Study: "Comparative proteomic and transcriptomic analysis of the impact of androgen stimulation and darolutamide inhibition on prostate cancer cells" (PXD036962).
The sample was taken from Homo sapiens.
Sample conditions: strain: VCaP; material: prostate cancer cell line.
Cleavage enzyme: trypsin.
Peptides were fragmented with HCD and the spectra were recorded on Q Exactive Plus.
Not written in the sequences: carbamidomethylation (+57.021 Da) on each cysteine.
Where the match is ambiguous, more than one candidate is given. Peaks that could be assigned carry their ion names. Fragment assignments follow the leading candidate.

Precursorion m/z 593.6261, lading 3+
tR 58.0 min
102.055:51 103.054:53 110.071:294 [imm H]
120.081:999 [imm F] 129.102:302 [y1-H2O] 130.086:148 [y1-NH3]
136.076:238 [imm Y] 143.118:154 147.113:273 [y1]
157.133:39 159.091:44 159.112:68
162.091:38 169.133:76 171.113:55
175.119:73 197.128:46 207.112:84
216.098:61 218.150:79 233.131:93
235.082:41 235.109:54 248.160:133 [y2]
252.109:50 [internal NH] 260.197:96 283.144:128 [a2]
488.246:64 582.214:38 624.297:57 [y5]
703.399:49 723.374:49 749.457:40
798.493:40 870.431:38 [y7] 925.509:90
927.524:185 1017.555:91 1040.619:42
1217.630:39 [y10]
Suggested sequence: FYNHPLHFVFNDTK 90%
Modified residues: none; Formula: C86H115N21O21; Monoisotopic mass: 1777.8576 Da; Precursor error: -0.7 ppm; Share of listed intensity explained: 59%; Precursor neutral mass: 1777.856 Da